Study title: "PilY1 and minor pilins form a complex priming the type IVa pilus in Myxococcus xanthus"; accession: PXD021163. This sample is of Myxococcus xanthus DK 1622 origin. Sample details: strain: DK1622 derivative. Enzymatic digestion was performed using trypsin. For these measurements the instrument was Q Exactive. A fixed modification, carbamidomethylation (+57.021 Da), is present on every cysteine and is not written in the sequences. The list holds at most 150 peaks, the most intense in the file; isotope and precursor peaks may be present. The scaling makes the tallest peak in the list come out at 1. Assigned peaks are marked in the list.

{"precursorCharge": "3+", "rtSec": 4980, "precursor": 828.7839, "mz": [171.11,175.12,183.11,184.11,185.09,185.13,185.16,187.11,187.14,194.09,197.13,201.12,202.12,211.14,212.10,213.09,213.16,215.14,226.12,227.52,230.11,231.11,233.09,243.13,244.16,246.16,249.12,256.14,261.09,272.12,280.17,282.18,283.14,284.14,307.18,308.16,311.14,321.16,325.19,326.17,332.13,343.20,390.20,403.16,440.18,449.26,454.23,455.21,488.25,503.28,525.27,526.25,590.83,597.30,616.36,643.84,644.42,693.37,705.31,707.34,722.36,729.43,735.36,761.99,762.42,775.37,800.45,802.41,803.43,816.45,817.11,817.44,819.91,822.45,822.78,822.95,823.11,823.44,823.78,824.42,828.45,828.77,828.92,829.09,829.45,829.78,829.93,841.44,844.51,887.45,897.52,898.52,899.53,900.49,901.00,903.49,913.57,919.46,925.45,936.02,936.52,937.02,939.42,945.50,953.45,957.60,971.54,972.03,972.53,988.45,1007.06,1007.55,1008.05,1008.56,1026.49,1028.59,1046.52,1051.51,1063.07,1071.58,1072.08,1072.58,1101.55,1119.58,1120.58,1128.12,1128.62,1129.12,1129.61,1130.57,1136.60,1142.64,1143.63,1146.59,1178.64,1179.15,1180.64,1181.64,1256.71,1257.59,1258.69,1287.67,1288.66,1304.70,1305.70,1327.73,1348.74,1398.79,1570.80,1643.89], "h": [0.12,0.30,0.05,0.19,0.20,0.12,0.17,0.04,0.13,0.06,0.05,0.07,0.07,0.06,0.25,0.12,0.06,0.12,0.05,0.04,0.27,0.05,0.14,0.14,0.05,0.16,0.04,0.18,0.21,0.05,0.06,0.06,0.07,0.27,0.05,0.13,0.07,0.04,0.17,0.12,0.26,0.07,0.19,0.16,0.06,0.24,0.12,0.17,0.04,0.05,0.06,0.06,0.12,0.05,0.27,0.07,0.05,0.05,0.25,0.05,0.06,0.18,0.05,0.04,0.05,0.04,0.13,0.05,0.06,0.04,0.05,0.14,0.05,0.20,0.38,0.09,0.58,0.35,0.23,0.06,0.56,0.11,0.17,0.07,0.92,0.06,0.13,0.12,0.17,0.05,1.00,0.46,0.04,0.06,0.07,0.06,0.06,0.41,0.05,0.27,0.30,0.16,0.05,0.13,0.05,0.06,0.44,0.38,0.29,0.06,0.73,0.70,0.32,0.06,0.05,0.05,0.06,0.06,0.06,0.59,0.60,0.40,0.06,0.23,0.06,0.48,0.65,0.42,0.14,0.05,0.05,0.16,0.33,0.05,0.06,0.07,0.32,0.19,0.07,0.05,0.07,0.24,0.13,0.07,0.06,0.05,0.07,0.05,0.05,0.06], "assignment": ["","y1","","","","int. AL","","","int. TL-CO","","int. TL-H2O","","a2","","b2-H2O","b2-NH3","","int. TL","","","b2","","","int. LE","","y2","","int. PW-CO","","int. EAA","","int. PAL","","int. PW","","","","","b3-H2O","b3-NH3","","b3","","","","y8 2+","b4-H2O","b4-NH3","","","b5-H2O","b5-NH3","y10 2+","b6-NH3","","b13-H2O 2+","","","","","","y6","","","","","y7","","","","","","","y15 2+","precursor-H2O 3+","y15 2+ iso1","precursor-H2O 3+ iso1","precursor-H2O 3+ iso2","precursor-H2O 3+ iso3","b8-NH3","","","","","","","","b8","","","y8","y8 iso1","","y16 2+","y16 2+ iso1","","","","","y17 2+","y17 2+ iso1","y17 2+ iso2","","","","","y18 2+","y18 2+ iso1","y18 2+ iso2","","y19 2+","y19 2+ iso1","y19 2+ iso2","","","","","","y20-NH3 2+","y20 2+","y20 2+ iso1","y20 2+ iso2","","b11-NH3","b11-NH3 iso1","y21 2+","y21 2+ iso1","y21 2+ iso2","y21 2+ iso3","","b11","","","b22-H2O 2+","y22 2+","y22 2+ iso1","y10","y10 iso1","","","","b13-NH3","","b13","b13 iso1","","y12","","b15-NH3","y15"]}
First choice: QTLEAAARPPTPAPWPALLQEAR (confidence 0.99)
Modifications: none
Mass error: +0.6 ppm
Intensity explained: 65%
Cleavages seen: 15 of 22
Precursor neutral mass: 2483.330 Da
Probably co-isolated: MEAALNDALILINEK (2+, m/z 829.45): 261.09 [b2]; 332.13 [b3]; 390.20 [y3]; 403.16 [b4]; 503.28 [y4]; 913.57 [y8]; 1142.64 [y10]